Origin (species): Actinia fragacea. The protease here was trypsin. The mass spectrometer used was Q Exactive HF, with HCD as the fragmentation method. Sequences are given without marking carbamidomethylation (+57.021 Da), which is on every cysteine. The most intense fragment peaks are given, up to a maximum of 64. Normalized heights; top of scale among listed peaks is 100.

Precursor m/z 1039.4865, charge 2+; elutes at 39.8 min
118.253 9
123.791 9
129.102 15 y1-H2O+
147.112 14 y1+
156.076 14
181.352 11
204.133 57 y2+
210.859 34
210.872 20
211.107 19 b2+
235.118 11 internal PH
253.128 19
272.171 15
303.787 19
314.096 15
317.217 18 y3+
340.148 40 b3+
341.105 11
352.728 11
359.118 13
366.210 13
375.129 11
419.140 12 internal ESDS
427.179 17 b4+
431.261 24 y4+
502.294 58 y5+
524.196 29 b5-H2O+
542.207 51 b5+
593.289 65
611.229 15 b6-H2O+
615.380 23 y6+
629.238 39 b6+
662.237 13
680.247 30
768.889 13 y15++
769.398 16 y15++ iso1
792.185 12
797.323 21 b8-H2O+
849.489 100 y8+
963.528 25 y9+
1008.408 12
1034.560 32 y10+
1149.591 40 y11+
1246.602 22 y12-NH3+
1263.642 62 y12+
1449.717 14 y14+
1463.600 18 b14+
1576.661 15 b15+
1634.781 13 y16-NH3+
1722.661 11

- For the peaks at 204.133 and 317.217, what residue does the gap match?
  The interval measures 113.084 and matches leucine or isoleucine (L/I), residue mass 113.084.

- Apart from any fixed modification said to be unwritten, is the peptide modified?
  Yes, the following: cyclisation to pyroglutamate on the N-terminus.

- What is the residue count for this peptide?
  A total of 20 residues.

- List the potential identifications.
  - [-17.0265]-QVESDSSVNDANPHIANIGK | 0.99